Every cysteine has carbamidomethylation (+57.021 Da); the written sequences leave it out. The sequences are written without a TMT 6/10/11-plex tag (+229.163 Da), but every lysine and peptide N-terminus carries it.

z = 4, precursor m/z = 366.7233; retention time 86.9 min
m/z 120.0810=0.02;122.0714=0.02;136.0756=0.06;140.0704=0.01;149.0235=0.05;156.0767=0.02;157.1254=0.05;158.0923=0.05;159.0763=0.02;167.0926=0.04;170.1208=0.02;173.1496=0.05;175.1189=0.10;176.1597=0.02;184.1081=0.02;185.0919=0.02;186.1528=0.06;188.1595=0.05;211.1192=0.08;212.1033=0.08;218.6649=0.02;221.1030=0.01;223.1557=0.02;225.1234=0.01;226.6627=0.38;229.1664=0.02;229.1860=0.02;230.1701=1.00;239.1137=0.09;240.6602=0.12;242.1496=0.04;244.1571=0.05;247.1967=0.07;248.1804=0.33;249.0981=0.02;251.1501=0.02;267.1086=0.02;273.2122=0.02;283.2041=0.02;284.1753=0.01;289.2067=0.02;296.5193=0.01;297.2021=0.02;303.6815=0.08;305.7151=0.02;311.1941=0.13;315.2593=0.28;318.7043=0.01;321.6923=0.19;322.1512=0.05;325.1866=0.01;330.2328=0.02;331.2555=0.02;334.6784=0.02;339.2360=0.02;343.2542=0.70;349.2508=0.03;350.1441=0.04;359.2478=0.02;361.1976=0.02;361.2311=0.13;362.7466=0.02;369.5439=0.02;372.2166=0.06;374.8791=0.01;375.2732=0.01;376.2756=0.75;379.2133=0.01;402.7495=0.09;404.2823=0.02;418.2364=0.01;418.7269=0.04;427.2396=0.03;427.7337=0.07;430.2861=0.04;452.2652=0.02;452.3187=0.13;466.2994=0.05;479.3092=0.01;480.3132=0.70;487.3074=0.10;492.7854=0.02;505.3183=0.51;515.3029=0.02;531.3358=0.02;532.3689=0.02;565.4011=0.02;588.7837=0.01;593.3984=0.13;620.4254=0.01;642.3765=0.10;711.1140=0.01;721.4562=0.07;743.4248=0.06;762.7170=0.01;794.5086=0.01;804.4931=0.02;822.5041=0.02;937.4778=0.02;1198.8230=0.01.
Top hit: LHIQTHEK
Match probability: 99%
Alternative assignments: -
Mods: only the fixed ones | Chemical formula: C60[13C]8H112N16[15N]2O17 | Theoretical neutral mass: 1462.8662 Da | Precursor error: -1.4 ppm | Share of listed intensity explained: 69% | Taxon: Homo sapiens | Observed mass: 1462.864 Da | Order not fixed by the main ion series: none
What each peak is: 211.1192 [int(TH-CO)], 221.1030 [int(TH-H2O)], 223.1557 [int(HI-CO)], 230.1701 [cleaved tag], 239.1137 [int(TH)], 240.6602 [b2++], 242.1496 [int(IQ)], 244.1571 [y2-H2O++], 249.0981 [int(HE-H2O)], 251.1501 [int(HI)], 267.1086 [int(HE)], 297.2021 [b3++], 315.2593 [a1], 321.6923 [y3++], 343.2542 [b1], 359.2478 [y1-NH3], 361.2311 [b4++], 372.2166 [y4++], 376.2756 [y1], 402.7495 [b5-H2O++], 427.2396 [y5-H2O++], 427.7337 [y5-NH3++], 452.3187 [a2], 480.3132 [b2], 487.3074 [y2-H2O], 492.7854 [y6++], 505.3183 [y2], 565.4011 [a3], 593.3984 [b3], 642.3765 [y3], 721.4562 [b4], 743.4248 [y4], 794.5086 [a5], 804.4931 [b5-H2O], 822.5041 [b5]

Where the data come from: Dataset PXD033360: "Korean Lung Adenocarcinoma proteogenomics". Species of origin: Homo sapiens. Peptides were produced with trypsin as the protease. How were the spectra acquired? On Q Exactive, using HCD.